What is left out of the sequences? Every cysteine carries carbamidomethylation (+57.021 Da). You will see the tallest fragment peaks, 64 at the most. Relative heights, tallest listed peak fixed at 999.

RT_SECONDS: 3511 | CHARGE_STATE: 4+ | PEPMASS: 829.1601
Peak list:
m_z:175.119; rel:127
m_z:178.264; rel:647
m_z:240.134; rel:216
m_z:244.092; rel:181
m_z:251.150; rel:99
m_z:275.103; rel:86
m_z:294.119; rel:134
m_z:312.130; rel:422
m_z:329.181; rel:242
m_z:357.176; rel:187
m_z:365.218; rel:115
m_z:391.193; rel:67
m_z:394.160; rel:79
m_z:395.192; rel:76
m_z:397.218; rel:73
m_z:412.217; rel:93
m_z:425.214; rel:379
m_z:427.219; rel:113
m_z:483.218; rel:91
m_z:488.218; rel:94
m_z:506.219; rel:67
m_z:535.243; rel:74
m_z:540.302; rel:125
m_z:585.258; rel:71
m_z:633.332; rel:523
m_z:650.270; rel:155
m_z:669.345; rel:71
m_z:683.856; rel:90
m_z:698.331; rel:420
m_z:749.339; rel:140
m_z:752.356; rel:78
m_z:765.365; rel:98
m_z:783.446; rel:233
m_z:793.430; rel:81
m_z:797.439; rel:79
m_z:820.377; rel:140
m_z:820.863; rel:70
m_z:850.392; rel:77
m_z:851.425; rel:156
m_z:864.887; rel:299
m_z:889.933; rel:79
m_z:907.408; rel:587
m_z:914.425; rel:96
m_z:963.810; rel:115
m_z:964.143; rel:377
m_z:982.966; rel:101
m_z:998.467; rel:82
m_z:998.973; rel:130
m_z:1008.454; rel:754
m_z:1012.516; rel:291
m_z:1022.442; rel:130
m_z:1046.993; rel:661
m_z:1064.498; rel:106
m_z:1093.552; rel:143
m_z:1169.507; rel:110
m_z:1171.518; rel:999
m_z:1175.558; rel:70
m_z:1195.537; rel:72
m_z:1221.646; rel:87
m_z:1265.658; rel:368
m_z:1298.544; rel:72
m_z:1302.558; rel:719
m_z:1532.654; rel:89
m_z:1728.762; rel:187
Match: SSHLPTEVIEKPPAVPVSFEFSDAKDDSER [98%]
Formula: C146H225N37O51; Theoretical neutral mass: 3312.6150 Da; Matched intensity: 42%; Observed mass: 3312.611 Da
Interpreted peaks:
1046.993 y(19)++
312.130 b(3)
698.331 y(19)+++
425.214 b(4)
964.143 y(26)+++ isotope
864.887 y(15)++
1728.762 y(15)
851.425 b(8)
1093.552 b(10)
749.339 y(6)
820.377 y(7)
294.119 b(3)-H2O
1022.442 y(9)
998.973 y(18)++ isotope
175.119 y(1)
540.302 internal PTEVI
963.810 y(26)+++
365.218 internal PPAV
427.219 internal PTEV
1169.507 y(10)
914.425 y(16)++
1532.654 y(13)
1221.646 b(11)
998.467 y(18)++
793.430 b(15)++
752.356 b(7)
397.218 a(4)
1298.544 y(11)
585.258 y(10)++
669.345 internal PTEVIE
1175.558 y(21)++
391.193 y(3)
506.219 y(4)

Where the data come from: Recorded for this sample: organism: Papio (baboon). Digestion enzyme: trypsin. Mass spectrometer Orbitrap Fusion Lumos, fragmentation HCD.